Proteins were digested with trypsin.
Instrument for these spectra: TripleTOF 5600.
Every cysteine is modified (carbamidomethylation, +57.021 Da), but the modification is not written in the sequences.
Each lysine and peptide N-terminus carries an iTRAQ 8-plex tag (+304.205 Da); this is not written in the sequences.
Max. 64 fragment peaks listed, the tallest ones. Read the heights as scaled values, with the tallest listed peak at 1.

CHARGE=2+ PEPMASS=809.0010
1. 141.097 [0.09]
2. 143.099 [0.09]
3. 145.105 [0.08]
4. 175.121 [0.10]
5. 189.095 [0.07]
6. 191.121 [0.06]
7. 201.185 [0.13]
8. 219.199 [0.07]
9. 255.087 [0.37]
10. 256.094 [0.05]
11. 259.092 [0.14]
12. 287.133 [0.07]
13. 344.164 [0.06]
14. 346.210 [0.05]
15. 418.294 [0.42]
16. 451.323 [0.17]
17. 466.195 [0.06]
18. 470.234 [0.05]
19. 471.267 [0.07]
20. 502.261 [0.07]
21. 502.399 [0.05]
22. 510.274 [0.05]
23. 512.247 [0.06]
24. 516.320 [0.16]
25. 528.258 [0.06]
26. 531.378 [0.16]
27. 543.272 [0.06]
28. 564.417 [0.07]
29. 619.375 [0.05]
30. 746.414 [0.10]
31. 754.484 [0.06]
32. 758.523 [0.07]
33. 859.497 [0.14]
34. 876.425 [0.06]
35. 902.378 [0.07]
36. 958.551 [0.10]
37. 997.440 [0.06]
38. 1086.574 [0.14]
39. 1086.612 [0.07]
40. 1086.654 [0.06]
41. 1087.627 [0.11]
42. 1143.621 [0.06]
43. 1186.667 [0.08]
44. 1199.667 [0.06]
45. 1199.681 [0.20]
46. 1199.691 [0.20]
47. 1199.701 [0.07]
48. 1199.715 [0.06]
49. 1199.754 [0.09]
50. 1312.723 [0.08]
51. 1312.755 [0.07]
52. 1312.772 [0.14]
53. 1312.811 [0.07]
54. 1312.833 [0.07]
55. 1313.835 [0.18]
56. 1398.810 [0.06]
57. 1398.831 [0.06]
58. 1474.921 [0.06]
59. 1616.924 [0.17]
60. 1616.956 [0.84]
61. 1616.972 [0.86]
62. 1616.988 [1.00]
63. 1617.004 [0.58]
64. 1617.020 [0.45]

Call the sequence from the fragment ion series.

Charge 2+ and m/z 809.0010 put the neutral mass of the precursor at 1615.987 Da.

y series, C-terminal end first, starting from the mass of water plus a proton (19.018):
y1 175.121: +156.103 = R
y? 516.320: +341.199 = unidentified residues
y? 746.414: +230.094 = perhaps E + T, or M + V (order unknown)
y? 859.497: +113.083 = L/I
y? 958.551: +99.054 = V
y? 1086.612: +128.061 = Q
y? 1199.701: +113.089 = L/I
Between the last y ion and the whole peptide (MH+): 417.29 = L/I with the terminal +304.21

Here is the b series, read from the N-terminus and starting from a proton (1.007):
b1 418.294: +417.287 = L/I with the terminal +304.21
b2 531.378: +113.084 = L/I
b? 1313.835: +782.457 = unidentified residues
From the last b ion up to MH+ less water: 285.15 = perhaps E + R, or V + W (order unknown)

The complement of y 516.320 lies 212.15 from b 1313.835: perhaps L/I + V (order unknown)
The complement of y 175.121 lies 129.05 from b 1313.835: E

Putting the steps together: LLQVL(230.094 Da)(212.15 Da)ER. This is not a full sequence. Any L could be I.

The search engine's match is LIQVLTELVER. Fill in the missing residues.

230.094 = TE (calculated 230.090)
212.15 = LV (calculated 212.152)
The whole peptide comes to 1615.982 Da, against 1615.987 measured.

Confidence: almost certain
Ions assigned: 175.121 is y1; 516.320 is y4; 746.414 is y6; 859.497 is y7; 958.551 is y8; 1086.612 is y9; 1199.701 is y10; 418.294 is b1; 531.378 is b2; 1313.835 is b9; 287.133 is y2-NH3; 471.267 is y8-NH3 2+; 1616.988 is precursor